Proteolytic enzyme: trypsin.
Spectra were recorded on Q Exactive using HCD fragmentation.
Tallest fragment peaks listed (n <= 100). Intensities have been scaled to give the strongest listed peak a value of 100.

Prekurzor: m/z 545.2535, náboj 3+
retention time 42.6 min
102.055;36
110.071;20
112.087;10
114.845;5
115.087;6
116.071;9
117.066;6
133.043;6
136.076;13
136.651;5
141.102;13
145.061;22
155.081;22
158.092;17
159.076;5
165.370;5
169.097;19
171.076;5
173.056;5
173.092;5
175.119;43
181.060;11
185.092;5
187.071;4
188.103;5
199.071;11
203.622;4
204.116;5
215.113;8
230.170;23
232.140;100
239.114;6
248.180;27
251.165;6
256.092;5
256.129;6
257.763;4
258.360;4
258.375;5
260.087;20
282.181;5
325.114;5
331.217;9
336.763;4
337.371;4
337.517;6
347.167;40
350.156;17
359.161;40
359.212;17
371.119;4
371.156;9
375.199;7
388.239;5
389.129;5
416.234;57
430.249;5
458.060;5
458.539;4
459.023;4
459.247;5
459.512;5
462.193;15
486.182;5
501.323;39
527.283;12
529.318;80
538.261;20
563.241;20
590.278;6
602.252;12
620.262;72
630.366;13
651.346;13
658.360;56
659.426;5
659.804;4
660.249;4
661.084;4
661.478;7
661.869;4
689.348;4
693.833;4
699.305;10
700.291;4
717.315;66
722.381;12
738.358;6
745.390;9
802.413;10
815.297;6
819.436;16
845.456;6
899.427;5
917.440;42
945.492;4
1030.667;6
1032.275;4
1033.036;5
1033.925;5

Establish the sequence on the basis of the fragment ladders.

Precursor: m/z 545.2535; charge: 3+; neutral mass: 1632.739 Da.

y series (read from the C-terminus; start 19.018, water plus a proton):
y1 175.119: +156.101 = R
y2 232.140: +57.021 = G
y3 347.167: +115.027 = D
y4 462.193: +115.026 = D
y5 563.241: +101.048 = T
y6 620.262: +57.021 = G
y7 717.315: +97.053 = P
Intact peptide (MH+) less the final y ion: 916.43 = an open gap

Here is the b series, read from the N-terminus and starting from a proton (1.007):
b1 359.212: +358.205 = E with the terminal +229.16
b2 416.234: +57.022 = G
b3 529.318: +113.084 = L/I
b4 658.360: +129.042 = E
b5 745.390: +87.030 = S
b6 802.413: +57.023 = G
b7 917.440: +115.027 = D

Record: peptide (+229.16)-EGIESGDPGTDDGR, matched; mass 1632.743 Da, calculated. The masses do not tell L from I, so that choice is not read from the ladders.

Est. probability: 0.99
Ion assignments:
- 232.140: y2
- 529.318: b3
- 620.262: y6
- 717.315: y7
- 416.234: b2
- 658.360: b4
- 175.119: y1
- 917.440: b7
- 347.167: y3
- 359.161: y7^2
- 501.323: a3
- 102.055: imm. E
- 230.170: tag ion
- 155.081: int(PG)
- 145.061: int(SG)
- 260.087: int(SGD)
- 563.241: y5
- 359.212: b1
- 350.156: y7-H2O^2
- 158.092: y1-NH3
- 462.193: y4
- 630.366: a4
- 602.252: y6-H2O
- 699.305: y7-H2O
- 802.413: b6
- 112.087: imm. R-NH3
- 371.156: int(DPGT)
- 745.390: b5
- 331.217: a1
- 215.113: y2-NH3
- 256.129: int(PGT)
- 117.066: int(SG-CO)
- 173.056: int(GD)
- 486.182: int(PGTDD)
- 388.239: a2
- 899.427: b7-H2O
- 159.076: int(GT)
- 389.129: int(ESGD)
- 700.291: y7-NH3